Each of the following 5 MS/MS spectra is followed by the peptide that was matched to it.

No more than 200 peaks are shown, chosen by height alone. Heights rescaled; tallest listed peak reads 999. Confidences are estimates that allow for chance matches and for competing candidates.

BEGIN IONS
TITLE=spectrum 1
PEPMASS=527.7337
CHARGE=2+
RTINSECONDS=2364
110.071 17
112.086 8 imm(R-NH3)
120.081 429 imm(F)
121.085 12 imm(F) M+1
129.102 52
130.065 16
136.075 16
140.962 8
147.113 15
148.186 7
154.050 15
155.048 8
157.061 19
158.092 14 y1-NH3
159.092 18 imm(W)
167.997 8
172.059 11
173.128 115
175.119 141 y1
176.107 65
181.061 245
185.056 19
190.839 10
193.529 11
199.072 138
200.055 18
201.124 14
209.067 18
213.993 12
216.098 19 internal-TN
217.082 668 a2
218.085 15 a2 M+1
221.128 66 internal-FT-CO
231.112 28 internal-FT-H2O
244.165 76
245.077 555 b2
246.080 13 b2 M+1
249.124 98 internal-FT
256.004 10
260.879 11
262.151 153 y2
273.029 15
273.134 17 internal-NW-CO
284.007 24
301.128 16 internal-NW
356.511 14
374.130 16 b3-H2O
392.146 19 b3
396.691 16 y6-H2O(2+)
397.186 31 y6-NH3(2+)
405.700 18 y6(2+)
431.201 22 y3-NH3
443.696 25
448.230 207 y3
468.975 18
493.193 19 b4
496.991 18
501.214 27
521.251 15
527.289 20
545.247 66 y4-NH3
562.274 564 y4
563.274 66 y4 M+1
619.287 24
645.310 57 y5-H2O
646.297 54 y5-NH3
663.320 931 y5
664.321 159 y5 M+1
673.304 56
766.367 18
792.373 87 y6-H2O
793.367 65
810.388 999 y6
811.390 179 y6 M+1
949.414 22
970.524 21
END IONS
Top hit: DEFTNWSR, probability 99%

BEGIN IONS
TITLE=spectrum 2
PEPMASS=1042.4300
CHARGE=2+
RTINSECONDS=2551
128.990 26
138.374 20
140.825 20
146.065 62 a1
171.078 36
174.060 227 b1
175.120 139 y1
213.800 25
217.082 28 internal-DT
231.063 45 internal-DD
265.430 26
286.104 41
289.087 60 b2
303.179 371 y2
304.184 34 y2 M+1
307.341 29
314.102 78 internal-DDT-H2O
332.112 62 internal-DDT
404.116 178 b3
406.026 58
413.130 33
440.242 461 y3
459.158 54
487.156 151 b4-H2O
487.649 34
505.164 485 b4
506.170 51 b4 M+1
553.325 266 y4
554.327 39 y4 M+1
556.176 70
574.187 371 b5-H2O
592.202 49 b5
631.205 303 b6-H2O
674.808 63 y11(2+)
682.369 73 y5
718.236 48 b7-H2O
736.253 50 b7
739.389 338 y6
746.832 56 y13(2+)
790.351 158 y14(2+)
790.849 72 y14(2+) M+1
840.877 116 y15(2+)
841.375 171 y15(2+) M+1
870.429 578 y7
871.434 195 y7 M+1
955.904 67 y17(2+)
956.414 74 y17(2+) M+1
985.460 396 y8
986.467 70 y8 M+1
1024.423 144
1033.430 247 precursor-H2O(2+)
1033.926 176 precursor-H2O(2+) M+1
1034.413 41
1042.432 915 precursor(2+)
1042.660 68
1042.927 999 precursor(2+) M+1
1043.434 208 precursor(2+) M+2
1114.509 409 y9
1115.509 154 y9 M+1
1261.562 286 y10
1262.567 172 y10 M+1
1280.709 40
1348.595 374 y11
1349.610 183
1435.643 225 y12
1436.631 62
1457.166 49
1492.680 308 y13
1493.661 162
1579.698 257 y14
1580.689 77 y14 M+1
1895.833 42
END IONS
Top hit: (ac)-MDDTSGSSFEDMGELHQR, probability 99%

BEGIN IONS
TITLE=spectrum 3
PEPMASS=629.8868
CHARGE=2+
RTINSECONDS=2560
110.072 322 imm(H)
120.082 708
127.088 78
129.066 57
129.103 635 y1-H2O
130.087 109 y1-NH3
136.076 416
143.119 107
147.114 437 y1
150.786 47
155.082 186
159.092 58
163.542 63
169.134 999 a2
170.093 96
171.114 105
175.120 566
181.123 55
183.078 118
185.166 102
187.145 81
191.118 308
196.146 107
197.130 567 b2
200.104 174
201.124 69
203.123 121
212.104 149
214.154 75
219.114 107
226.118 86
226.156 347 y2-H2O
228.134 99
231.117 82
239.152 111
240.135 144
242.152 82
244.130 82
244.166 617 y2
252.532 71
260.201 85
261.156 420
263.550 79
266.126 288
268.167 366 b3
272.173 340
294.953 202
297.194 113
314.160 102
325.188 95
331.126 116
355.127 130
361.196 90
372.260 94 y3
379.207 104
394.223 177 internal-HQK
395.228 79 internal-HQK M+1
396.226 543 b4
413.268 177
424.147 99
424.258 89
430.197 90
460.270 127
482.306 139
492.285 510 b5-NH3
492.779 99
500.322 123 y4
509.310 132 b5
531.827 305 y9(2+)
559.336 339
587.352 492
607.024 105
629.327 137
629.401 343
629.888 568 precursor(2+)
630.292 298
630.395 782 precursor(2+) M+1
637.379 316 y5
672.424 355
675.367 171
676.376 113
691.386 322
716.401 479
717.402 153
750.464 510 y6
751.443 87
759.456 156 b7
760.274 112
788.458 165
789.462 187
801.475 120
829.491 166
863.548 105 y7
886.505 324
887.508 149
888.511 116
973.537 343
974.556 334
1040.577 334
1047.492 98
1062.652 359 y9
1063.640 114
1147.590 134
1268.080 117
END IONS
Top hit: PVAQIIHQKPK, probability 99%

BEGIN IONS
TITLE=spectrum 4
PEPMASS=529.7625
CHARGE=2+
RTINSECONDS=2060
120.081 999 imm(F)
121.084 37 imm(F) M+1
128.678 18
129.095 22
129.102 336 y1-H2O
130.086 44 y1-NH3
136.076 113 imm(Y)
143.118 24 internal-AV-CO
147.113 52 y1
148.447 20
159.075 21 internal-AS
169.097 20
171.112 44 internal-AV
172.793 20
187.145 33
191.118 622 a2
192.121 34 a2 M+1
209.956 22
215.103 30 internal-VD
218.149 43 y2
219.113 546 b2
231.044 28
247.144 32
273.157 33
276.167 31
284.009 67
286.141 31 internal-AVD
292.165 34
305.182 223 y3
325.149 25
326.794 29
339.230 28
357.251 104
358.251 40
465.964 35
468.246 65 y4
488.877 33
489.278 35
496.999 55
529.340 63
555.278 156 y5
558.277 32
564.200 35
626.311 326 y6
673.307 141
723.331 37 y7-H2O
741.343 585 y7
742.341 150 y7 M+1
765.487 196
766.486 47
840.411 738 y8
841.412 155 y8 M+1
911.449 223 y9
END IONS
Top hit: FAVDASYSAK, probability 99%

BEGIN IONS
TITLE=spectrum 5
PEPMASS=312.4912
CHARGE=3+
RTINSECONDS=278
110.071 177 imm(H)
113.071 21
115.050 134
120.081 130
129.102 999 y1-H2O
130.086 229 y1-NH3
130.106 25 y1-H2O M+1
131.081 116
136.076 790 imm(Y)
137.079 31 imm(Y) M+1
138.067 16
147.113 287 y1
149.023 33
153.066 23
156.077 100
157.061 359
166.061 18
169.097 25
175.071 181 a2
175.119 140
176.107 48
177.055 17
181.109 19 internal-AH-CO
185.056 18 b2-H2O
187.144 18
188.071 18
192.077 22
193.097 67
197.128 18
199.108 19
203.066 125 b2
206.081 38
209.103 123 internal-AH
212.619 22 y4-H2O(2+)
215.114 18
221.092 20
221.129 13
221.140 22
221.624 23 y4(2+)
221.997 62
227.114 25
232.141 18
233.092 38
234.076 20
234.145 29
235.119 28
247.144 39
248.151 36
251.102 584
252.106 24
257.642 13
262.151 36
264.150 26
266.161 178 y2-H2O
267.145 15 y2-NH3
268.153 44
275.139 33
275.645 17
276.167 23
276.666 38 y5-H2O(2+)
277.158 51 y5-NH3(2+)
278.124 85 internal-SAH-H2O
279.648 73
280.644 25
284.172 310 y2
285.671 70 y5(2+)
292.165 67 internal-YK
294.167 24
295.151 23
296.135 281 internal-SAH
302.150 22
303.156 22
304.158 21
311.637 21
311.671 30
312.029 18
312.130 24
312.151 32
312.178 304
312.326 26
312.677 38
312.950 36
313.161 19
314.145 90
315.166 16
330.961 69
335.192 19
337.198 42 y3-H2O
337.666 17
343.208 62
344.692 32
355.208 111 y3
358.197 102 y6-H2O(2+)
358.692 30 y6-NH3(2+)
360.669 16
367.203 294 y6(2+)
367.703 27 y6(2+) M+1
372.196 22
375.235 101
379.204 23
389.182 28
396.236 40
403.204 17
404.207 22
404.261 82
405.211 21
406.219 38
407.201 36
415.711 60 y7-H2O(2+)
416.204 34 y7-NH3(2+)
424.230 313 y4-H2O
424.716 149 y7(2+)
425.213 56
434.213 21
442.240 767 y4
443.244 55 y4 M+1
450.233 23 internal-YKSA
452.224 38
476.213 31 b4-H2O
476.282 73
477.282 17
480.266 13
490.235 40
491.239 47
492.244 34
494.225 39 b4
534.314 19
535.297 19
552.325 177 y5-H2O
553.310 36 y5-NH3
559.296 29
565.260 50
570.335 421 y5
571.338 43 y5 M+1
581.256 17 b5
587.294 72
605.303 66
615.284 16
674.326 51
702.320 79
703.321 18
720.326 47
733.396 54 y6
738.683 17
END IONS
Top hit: SDYKSAHK, probability 99%

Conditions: Taxonomy: Homo sapiens. Precursors were fragmented using HCD.